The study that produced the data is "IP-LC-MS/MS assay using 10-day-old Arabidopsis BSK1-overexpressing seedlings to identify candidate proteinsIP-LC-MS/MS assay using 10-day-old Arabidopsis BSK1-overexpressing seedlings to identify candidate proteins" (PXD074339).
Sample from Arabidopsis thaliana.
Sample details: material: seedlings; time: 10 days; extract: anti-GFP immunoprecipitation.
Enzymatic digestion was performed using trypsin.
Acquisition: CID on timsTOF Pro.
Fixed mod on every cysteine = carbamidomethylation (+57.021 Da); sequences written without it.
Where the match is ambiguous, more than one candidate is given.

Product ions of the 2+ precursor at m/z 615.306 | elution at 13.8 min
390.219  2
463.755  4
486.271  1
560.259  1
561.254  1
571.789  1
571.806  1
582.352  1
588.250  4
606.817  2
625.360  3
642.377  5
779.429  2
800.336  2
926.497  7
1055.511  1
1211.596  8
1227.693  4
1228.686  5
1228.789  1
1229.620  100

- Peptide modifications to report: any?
  No, none to report.

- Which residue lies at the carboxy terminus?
  Arginine, symbol R.

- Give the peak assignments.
  390.219 [y6++], 463.755 [y7++], 571.789 [y9++], 588.250 [b5], 642.377 [y5], 779.429 [y6], 800.336 [b7], 926.497 [y7], 1055.511 [b9]

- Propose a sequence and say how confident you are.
  SSEFHPDVRR
Est. probability: 99%

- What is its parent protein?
  Inositol hexakisphosphate and diphosphoinositol-pentakisphosphate kinase VIP1 (VIP1, F4J8C6), residues 189 to 198; it is shared, with other genes numbering 8.

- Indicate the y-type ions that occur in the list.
  y5, y6, y7 and y9.